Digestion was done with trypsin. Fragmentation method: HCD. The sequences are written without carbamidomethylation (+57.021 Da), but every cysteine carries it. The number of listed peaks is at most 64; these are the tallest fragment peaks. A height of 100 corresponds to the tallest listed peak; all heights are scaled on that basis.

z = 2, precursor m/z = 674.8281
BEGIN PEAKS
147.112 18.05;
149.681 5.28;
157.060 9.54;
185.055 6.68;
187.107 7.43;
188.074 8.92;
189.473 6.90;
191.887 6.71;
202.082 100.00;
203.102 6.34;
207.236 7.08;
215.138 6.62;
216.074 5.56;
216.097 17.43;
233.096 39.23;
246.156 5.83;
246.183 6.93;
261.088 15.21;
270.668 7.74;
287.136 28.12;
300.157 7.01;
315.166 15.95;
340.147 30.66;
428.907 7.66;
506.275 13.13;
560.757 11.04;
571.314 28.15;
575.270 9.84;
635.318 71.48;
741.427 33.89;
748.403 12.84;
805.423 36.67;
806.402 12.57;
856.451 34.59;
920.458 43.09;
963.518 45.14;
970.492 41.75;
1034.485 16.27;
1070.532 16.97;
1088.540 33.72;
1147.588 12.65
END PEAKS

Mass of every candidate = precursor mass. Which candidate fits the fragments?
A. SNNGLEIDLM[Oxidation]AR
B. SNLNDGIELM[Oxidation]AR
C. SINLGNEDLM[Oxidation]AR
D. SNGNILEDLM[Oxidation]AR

Candidate B: SNLNDGIELM[Oxidation]AR. Match counts for b and y ions: 4 for A, 9 for B, 4 for C and 4 for D.

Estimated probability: 0.99
Identified fragments: 246.156 (y2) | 506.275 (y4) | 635.318 (y5) | 748.403 (y6) | 805.423 (y7) | 920.458 (y8) | 1034.485 (y9) | 202.082 (b2) | 315.166 (b3) | 741.427 (y7-CH4SO) | 856.451 (y8-CH4SO) | 970.492 (y9-CH4SO) | 185.055 (b2-NH3) | 300.157 (int(GIE))